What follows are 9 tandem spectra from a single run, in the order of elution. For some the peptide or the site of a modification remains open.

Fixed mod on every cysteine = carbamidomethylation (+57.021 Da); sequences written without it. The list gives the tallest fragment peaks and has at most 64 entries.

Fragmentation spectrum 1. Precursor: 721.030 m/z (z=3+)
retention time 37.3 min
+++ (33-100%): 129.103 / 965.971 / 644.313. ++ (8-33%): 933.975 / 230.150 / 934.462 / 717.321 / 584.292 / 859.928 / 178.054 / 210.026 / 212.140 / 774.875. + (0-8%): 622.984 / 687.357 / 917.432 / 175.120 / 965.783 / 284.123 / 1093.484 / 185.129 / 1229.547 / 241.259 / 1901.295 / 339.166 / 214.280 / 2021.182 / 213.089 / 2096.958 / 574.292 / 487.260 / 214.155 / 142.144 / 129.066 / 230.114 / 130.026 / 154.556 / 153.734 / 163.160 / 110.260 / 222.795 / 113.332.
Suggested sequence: TKPDAVKQEVDRNEDM[Oxidation]IR picked at isotope +1, fairly confident
Intensity explained: 40%
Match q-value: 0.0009
Fragment matches: y_1 at 175.120, b_2-H2O at 212.140, b_2 at 230.150, internal-PDA at 284.123, y_16 3+ at 644.313, y_12 2+ at 774.875, y_14 2+ at 859.928, y_15 2+ at 917.432, y_16-CH4SO 2+ at 933.975, y_16 2+ at 965.971

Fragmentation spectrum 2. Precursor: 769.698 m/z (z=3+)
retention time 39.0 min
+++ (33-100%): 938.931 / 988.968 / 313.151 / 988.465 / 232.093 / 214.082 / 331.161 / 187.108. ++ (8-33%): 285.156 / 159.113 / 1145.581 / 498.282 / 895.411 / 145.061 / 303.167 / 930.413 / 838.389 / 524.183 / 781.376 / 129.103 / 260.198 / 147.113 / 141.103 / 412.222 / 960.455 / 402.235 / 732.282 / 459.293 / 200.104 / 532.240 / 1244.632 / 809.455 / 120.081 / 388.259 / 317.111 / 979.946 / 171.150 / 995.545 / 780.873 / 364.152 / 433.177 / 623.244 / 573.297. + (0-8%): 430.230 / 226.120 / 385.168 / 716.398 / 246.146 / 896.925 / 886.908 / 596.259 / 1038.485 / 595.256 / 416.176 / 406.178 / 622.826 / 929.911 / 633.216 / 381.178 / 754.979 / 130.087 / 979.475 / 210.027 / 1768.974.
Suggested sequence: SGSVVSNDSNDVGKEDQEAQIK picked at isotope +1, confident
Intensity explained: 77%
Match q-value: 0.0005
Fragment matches: y_1-H2O at 129.103, y_1-NH3 at 130.087, b_2 at 145.061, y_1 at 147.113, internal-SV-CO at 159.113, internal-SV at 187.108, internal-AQ at 200.104, b_3-H2O at 214.082, b_3 at 232.093, y_2 at 260.198, a_4 at 303.167, b_4-H2O at 313.151, internal-SND at 317.111, b_4 at 331.161, y_3 at 388.259, a_5 at 402.235, b_5-H2O at 412.222, internal-VSND at 416.176, b_5 at 430.230, y_4 at 459.293, y_10 2+ at 573.297, y_11 2+ at 622.826, y_6 at 716.398, y_14 2+ at 780.873, y_14 2+ iso1 at 781.376, y_15 2+ at 838.389, y_16-NH3 2+ at 886.908, y_16 2+ at 895.411, y_17-H2O 2+ at 929.911, y_17-NH3 2+ at 930.413, y_17 2+ at 938.931, y_8 at 960.455, y_18-H2O 2+ at 979.475, y_18-NH3 2+ at 979.946, y_18 2+ at 988.465, y_18 2+ iso1 at 988.968, y_10 at 1145.581, y_11 at 1244.632

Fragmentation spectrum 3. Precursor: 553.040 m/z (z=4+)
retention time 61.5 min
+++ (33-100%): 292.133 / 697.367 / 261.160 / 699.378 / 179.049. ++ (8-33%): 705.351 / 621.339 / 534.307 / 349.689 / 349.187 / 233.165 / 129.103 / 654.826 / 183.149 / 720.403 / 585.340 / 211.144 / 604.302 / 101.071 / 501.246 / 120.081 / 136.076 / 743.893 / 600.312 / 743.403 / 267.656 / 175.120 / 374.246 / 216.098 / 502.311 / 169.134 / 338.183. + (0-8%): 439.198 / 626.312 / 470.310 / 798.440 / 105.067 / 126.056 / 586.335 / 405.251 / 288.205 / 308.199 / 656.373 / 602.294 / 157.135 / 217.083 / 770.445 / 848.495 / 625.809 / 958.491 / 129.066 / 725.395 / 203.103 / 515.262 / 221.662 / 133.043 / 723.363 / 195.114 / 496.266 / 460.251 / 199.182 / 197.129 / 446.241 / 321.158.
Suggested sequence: SRLIDNVTTDEDKVSPVYR picked at isotope +2, confident
Intensity explained: 29%
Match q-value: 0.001
From protein: VHS domain-containing protein (AXG93_3005s1230, A0A176WLE0)
Fragment matches: Imm-Y at 136.076, y_1 at 175.120, y_4 2+ at 267.656, y_2-NH3 at 321.158, y_2 at 338.183, b_4 at 470.310, y_4 at 534.307, b_5 at 585.340, y_10 2+ at 604.302, y_5 at 621.339, y_11 2+ at 654.826, b_6 at 699.378, y_12 2+ at 705.351, y_6 at 720.403, b_7 at 798.440, y_7 at 848.495

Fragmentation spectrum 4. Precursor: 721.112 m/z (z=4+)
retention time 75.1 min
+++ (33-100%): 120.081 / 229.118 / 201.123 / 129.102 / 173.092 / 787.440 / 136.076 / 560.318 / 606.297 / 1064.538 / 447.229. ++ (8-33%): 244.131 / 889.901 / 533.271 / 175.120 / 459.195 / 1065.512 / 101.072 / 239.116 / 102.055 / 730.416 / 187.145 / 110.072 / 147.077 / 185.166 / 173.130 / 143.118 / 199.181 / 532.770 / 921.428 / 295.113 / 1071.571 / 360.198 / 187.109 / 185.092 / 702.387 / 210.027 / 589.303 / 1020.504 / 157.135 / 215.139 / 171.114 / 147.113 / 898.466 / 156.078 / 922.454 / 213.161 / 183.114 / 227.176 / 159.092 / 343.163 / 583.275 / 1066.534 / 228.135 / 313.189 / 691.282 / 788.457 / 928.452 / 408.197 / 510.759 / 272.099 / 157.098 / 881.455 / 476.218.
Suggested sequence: HTPVSTSGPGVVGM[Oxidation]SGNEVGGGLGGIISGQR picked at isotope +1, leaning; else HTPVSTSGPGVVGM[Oxidation]SGN[Deamidated]EVGGGLGGIISGQR, doubtful
Fragment matches, taking the likeliest candidate: Imm-Q at 101.072, Imm-E at 102.055, Imm-H at 110.072, y_1 at 175.120, internal-GGL at 228.135, b_2 at 239.116, internal-NEV at 343.163, y_3 at 360.198, y_4 at 447.229, b_11 2+ at 510.759, y_5 at 560.318, y_7 at 730.416, y_8 at 787.440, b_10 at 921.428, y_20-NH3 2+ at 922.454, b_11 at 1020.504, y_12 at 1071.571

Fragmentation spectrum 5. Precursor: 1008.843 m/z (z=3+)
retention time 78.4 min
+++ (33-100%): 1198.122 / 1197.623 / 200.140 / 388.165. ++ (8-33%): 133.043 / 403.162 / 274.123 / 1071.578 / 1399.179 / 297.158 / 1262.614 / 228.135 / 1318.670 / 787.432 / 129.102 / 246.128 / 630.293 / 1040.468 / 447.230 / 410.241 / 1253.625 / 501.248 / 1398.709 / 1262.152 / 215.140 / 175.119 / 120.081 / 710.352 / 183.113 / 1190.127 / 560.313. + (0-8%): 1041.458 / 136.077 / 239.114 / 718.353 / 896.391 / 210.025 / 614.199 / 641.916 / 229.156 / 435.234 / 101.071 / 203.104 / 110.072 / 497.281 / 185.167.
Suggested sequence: NLCLEPTSFVVKAEGPLKGSGEGYQNTK picked at isotope +1, fairly confident
Intensity explained: 59%
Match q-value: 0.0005
From protein: 33 kDa subunit of oxygen evolving system of photosystem II (AXG93_4295s1910, A0A176WD99)
Fragment matches: Imm-Q at 101.071, Imm-F at 120.081, y_1-H2O at 129.102, Imm-C(cam) at 133.043, Imm-Y at 136.077, a_2 at 200.140, b_2 at 228.135, b_3 at 388.165, b_4 at 501.248, b_5 at 630.293, y_6 at 710.352, y_14 2+ at 718.353, y_10 at 1040.468, y_23 2+ at 1197.623, y_23 2+ iso1 at 1198.122, y_24-NH3 2+ at 1253.625, y_24 2+ at 1262.152, y_25 2+ at 1318.670, y_26 2+ at 1398.709

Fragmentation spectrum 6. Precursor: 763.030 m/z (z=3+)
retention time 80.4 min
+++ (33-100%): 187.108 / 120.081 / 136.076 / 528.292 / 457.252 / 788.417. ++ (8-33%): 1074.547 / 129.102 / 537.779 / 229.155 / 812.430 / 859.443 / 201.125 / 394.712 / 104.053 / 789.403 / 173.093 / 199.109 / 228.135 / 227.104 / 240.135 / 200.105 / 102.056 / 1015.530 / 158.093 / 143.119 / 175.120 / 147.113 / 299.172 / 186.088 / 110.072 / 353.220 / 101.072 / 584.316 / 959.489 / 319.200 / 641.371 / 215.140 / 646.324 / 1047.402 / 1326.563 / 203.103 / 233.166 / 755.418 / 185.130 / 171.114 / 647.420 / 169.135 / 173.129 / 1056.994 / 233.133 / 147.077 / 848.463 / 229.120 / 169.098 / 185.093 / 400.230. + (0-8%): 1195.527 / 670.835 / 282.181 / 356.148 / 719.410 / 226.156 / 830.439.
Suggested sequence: SSYADGRETLDMFGNLAGPAGR picked at isotope +2, fairly confident
Intensity explained: 38%
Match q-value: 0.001
Fragment matches: Imm-E at 102.056, Imm-M at 104.053, Imm-F at 120.081, Imm-Y at 136.076, a_2 at 147.077, y_1-NH3 at 158.093, y_1 at 175.120, internal-NLA at 299.172, y_4 at 400.230, y_5 at 457.252, y_6 at 528.292, y_7 at 641.371, y_8 at 755.418, y_9 at 812.430, y_10 at 959.489, b_11 at 1195.527, b_12 at 1326.563

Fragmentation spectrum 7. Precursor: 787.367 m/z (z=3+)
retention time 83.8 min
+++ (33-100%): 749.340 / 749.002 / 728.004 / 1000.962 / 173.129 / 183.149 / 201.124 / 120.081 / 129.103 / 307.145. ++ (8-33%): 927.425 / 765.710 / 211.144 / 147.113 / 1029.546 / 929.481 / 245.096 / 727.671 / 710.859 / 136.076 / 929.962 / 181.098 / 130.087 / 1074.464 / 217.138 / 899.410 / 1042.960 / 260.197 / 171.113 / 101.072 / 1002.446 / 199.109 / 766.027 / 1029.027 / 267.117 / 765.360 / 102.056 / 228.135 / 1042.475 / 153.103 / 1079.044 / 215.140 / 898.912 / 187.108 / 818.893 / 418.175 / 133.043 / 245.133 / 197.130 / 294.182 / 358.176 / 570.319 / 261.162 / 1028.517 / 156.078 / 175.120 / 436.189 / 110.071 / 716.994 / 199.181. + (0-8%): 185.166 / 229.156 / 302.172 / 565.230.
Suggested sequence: LPM[Oxidation]FGCTDSASVLREIEECK picked at isotope +2, confident
Intensity explained: 50%
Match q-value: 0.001
Fragment matches: Imm-E at 102.056, Imm-F at 120.081, y_1-H2O at 129.103, y_1-NH3 at 130.087, Imm-C(cam) at 133.043, y_1 at 147.113, a_2 at 183.149, b_2 at 211.144, b_3-CH4SO at 294.182, y_2 at 307.145, b_3 at 358.176, y_3-H2O at 418.175, y_3 at 436.189, y_4 at 565.230, y_12 2+ at 710.859, y_19 3+ at 749.002, y_19 3+ iso1 at 749.340, y_14 2+ at 818.893, y_15 2+ at 898.912, y_15 2+ iso1 at 899.410, y_16 2+ at 927.425, y_17 2+ at 1000.962, y_18-CH4SO 2+ at 1042.475, y_18 2+ at 1074.464

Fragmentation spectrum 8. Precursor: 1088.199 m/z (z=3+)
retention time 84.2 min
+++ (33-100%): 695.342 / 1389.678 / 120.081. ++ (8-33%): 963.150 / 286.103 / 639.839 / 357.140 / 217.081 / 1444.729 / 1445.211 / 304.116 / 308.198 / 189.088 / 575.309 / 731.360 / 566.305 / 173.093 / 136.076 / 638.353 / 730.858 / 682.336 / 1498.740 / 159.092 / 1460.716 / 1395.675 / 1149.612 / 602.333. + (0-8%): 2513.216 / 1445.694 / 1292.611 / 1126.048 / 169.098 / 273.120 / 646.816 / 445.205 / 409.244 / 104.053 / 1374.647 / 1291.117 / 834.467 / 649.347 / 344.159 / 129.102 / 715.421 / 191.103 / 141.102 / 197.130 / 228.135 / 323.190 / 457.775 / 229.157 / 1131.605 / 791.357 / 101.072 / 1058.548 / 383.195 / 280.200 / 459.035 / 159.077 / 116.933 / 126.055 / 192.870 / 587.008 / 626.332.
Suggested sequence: SESAPPITAGTPVVDTFMAPPSYDDIKANGGR picked at isotope +1, fairly confident
Intensity explained: 59%
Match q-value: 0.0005
Fragment matches: Imm-M at 104.053, Imm-F at 120.081, Imm-Y at 136.076, internal-AP-CO at 141.102, internal-SA at 159.077, internal-AP at 169.098, internal-TA at 173.093, a_2 at 189.088, internal-PV at 197.130, b_2 at 217.081, b_3-H2O at 286.103, b_3 at 304.116, internal-PPI at 308.198, b_4-H2O at 357.140, internal-PPIT at 409.244, internal-PPSY at 445.205, y_6 at 602.333, y_12 2+ at 646.816, b_7 at 682.336, y_13 2+ at 695.342, y_7 at 715.421, y_14 2+ at 730.858, y_14 2+ iso1 at 731.360, y_12 at 1292.611, y_13 at 1389.678, y_27 2+ at 1395.675, y_14 at 1460.716

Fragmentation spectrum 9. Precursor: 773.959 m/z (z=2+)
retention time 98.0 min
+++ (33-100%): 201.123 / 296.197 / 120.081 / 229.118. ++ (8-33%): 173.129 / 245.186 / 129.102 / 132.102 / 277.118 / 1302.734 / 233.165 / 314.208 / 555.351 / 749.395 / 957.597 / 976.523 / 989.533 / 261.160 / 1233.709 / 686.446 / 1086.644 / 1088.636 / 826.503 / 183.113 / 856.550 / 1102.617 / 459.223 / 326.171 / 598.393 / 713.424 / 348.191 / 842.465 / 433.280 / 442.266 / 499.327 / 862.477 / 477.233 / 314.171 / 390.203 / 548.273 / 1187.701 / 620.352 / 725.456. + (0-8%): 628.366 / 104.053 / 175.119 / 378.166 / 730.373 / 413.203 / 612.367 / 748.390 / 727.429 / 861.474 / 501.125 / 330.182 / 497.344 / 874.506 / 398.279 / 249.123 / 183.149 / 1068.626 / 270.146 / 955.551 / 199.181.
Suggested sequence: LSIFETGIKVVDLL, confident
Intensity explained: 67%
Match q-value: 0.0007
From protein: ATP synthase subunit beta, chloroplastic (atpB, P06284)
Fragment matches: Imm-F at 120.081, y_1 at 132.102, a_2 at 173.129, b_2-H2O at 183.113, b_2 at 201.123, internal-DL at 229.118, internal-IF-CO at 233.165, y_2 at 245.186, internal-FE-CO at 249.123, internal-IF at 261.160, internal-FE at 277.118, b_3-H2O at 296.197, internal-VVD at 314.171, b_3 at 314.208, internal-SIF-H2O at 330.182, internal-SIF at 348.191, internal-FET at 378.166, internal-IFE at 390.203, internal-GIKV at 398.279, internal-KVVD at 442.266, internal-SIFE at 477.233, y_6 at 686.446, b_7-H2O at 730.373, b_7 at 748.390, y_8 at 856.550, b_8 at 861.474, y_9 at 957.597, y_10-H2O at 1068.626, y_10 at 1086.644, b_10 at 1088.636, b_11 at 1187.701, y_11 at 1233.709, b_12 at 1302.734

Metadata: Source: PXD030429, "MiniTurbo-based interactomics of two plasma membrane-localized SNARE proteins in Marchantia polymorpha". The sample is from Marchantia polymorpha. Streptavidin or Myc-Trap pulldown, on-bead trypsin digestion, stage-tip desalting; nanoLC C18 (EASY-nLC) coupled to Q Exactive (Plus), DDA Top10/Top15 HCD. The digestion used trypsin. Instrument and fragmentation method: Q Exactive, HCD.